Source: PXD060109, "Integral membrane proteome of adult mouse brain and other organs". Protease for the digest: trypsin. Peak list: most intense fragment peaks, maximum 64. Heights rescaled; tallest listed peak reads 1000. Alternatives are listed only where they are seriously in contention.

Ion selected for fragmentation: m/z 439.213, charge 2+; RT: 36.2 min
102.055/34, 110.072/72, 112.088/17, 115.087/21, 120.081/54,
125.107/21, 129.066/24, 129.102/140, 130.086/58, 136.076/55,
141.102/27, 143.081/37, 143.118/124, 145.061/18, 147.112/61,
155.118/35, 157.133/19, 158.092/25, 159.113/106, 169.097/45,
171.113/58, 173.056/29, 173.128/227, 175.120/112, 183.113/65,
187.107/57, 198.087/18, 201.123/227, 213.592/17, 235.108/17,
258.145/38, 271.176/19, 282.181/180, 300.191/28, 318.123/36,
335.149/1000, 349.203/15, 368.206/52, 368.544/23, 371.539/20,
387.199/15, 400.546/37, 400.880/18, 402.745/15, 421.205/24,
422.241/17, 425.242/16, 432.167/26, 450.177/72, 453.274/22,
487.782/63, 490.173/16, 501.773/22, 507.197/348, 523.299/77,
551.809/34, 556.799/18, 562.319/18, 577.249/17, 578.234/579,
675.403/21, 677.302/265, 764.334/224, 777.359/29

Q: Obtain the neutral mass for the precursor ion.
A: The value is 876.411 Da, the product of (m/z − 1.00728) and 2.

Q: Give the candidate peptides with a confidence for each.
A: LSVAGN(+0.98)C(+57.02)R, 99%

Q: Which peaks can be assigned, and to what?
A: y1 (175.12), y2 (335.15), y3 (450.18), y4 (507.20), y5 (578.23), y6 (677.30), y7 (764.33), b2 (201.12), b3 (300.19), y1-NH3 (158.09), y2-NH3 (318.12), y3-H2O (432.17), y4-NH3 (490.17), b2-H2O (183.11), b3-H2O (282.18), a2 (173.13), int AG (129.07), int VA-CO (143.12), int GN(+0.98)-CO (145.06), int SV-CO (159.11), int SV-H2O (169.10), int VA (171.11), int GN(+0.98) (173.06), int SV (187.11), int SVA (258.15), imm R-NH3 (112.09)

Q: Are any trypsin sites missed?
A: None.

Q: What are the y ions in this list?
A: y1, y2, y3, y4, y5, y6 and y7.

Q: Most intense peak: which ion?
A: The annotation at m/z 335.149 is y2, which stands for the last 2 residues (CR), charge 1+.

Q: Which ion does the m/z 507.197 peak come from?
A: m/z 507.197 is y4: the last 4 residues (GNCR), charge 1+.